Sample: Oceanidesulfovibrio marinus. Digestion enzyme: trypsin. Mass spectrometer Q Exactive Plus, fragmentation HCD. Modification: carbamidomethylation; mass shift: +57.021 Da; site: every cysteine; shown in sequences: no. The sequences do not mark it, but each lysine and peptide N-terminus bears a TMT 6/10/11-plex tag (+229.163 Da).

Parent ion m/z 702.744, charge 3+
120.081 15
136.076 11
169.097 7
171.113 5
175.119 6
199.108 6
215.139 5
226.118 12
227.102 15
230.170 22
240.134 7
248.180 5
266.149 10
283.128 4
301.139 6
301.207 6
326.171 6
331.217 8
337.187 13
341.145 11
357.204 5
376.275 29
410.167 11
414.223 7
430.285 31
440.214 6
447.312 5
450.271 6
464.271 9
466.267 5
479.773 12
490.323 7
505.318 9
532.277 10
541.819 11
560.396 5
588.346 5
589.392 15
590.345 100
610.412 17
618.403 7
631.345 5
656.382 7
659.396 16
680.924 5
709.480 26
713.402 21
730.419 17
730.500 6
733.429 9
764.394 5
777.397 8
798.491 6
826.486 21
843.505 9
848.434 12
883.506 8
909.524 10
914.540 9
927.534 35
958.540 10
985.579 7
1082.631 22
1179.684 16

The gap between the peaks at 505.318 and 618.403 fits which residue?
Gap: 113.085 | Match: leucine or isoleucine (L/I) | Residue mass: 113.084

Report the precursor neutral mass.
2105.210 Da = 3 × (m/z − 1.00728).

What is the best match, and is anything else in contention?
APLVVPEVNPQDLEK, confident, 99%

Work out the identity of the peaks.
376.275 is y1; 505.318 is y2; 618.403 is y3; 733.429 is y4; 958.540 is y6; 479.773 is y6++; 301.207 is b1; 610.412 is b4; 709.480 is b5; 230.170 is cleaved tag

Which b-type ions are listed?
b1, b4 and b5.

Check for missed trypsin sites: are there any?
No, none.